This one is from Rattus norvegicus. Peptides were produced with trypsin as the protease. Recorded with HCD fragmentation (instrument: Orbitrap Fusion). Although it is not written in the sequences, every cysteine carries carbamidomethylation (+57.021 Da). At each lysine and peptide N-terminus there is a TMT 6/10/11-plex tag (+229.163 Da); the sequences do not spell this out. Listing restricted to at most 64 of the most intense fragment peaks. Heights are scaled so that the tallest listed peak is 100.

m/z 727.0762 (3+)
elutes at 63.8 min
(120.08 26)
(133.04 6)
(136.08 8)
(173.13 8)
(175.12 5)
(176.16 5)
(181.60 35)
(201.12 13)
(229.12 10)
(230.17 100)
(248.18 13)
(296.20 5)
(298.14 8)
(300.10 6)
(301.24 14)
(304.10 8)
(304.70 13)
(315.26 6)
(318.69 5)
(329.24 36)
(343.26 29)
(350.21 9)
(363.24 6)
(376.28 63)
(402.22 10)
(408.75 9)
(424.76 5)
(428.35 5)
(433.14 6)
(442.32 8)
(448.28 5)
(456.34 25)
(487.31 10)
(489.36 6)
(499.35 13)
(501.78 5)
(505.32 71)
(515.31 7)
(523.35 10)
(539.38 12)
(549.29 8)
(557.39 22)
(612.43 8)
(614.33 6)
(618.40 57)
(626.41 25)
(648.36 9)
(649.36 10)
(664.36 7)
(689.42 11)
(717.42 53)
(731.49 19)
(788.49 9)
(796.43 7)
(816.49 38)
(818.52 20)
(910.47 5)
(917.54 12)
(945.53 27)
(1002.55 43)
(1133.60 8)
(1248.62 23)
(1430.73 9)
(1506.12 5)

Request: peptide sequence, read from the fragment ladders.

The precursor has m/z 727.0762 and charge 3+, which gives a neutral mass of 2178.207 Da.

y series, read from the C-terminus, starting from water plus a proton (19.018):
y1 376.28: +357.26 = K(+229.16)
y2 505.32: +129.04 = E
y3 618.40: +113.08 = L/I
y4 731.49: +113.09 = L/I
y5 818.52: +87.03 = S
The gap from the last y ion to the whole peptide (MH+) is 1360.69, which corresponds to a gap, not read here

The b-ion series, read from the N-terminus, with a start of 1.007 (one proton):
b1 343.26: +342.25 = L/I with the terminal +229.16
b2 456.34: +113.08 = L/I
b3 557.39: +101.05 = T
b4 717.42: +160.03 = C(+57.02)
b5 816.49: +99.07 = V
b6 945.53: +129.04 = E
b7 1002.55: +57.02 = G
b8 1133.60: +131.05 = M
b9 1248.62: +115.02 = D

From b 1248.62, y 818.52 and the neutral mass: 113.08 = L/I

The match is LLTCVEGMDLSLLEK (calculated mass 2178.205 Da). These steps cannot tell L from I.

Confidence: 99%
Peak assignments: 376.28: y1 | 505.32: y2 | 618.40: y3 | 731.49: y4 | 818.52: y5 | 343.26: b1 | 456.34: b2 | 557.39: b3 | 717.42: b4 | 816.49: b5 | 945.53: b6 | 1002.55: b7 | 1133.60: b8 | 1248.62: b9 | 487.31: y2-H2O | 515.31: y7-NH3++ | 539.38: b3-H2O | 1430.73: b11-H2O | 315.26: a1 | 428.35: a2 | 689.42: a4 | 788.49: a5 | 917.54: a6 | 173.13: int. LS-CO | 201.12: int. LS | 229.12: int. VE | 304.10: int. GMD | 433.14: int. EGMD | 133.04: immonium C(cam) | 230.17: tag ion